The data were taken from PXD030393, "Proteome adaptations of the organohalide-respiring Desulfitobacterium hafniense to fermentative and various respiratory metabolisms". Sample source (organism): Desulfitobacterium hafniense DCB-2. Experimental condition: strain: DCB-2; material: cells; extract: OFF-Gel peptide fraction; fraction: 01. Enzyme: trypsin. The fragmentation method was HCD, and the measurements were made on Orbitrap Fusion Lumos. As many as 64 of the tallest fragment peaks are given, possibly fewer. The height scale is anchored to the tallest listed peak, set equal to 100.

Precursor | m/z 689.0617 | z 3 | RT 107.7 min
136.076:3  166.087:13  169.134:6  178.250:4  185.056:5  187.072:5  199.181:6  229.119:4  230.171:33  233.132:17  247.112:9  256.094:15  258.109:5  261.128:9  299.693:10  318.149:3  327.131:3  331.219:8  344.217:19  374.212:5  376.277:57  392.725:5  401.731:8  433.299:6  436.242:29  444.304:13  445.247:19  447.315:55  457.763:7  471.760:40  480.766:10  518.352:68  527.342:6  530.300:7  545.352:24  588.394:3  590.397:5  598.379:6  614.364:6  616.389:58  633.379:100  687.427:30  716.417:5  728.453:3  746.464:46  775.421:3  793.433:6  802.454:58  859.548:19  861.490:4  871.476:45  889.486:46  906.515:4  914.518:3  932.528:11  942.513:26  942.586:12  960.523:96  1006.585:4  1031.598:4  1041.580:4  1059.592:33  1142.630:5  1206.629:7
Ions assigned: int(AD) 187.07; int(ID) 229.12; tag ion 230.17; int(M(+15.99)L-CO) 233.13; int(VM(+15.99)) 247.11; int(AAD) 258.11; int(M(+15.99)L) 261.13; int(AVM(+15.99)) 318.15; b1 331.22; int(M(+15.99)LI) 374.21; y1 376.28; b2 444.30; y2 447.32; y3 518.35; b3-H2O 527.34; b3 545.35; a4 588.39; b4-H2O 598.38; b4 616.39; y4 633.38; b5 687.43; y5-H2O 728.45; y5 746.46; b6 802.45; y6 859.55; a7 861.49; b7-H2O 871.48; b7 889.49; a8 932.53; b8-H2O 942.51; y7-CH4SO 942.59; b8 960.52; y7 1006.59; a9 1031.60; b9-H2O 1041.58; b9 1059.59; b10-CH4SO 1142.63; b10 1206.63
Leading candidate: (+229.16)-TLTAADSAVM(+15.99)LIDAAK(+229.16)
Assignment confidence: confident
Formula: C84[13C]8H159N19[15N]2O29S
Theoretical neutral mass: 2064.1542 Da
Error: +4.4 ppm
Matched intensity: 79%
Taxon: Desulfitobacterium hafniense
Order taken from the database: none